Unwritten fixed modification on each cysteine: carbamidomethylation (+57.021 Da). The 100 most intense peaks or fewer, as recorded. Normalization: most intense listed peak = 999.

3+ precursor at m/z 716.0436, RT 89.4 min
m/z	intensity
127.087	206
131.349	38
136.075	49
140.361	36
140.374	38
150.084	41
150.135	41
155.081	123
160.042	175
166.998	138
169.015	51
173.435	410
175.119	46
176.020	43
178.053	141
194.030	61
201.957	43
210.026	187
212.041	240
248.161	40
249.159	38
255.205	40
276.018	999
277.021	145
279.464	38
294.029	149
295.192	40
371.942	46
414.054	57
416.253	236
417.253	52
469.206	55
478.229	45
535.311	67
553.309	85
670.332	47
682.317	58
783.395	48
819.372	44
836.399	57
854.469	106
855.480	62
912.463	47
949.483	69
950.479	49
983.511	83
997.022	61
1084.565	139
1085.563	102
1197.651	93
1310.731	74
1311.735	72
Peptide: GPPDGAQNVLLTESTLHPATK, probability 90%
Modified residues: none
Calculated monoisotopic mass: 2145.1066 Da
Error: +1.1 ppm
Matched intensity: 32%
Cleavages seen: 9 of 20
Protein match: Centrosomal protein 20 (Cep20, Q9CZS3)
Taxon: Mus musculus
Neutral mass: 2145.109 Da
Order not shown by the fragments: G1-P2, P3-V9, S14-L16, P18-A19, T20-K21
Annotated peaks:
127.087 a2
155.081 b2
248.161 y2
416.253 y4
417.253 y4 iso1
469.206 PDGAQ internal
553.309 y5
819.372 b9-NH3
836.399 b9
854.469 y8
855.480 y8 iso1
949.483 b10
950.479 b10 iso1
983.511 y9
1084.565 y10
1085.563 y10 iso1
1197.651 y11
1310.731 y12
1311.735 y12 iso1

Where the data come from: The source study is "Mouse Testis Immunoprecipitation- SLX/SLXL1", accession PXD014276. Species sampled: Mus musculus. Immunoprecipitation of SLX/SLXL1 from mouse testis lysate followed by mass spectrometry. Testes from wild type, Slx knockout, Slxl1 knockout and double knockout males were compared to identify interacting proteins. The sample: material: testis lysate; treatment: SLX/SLXL1 antibody immunoprecipitation. Proteolysis: trypsin. Precursor fragmentation: HCD.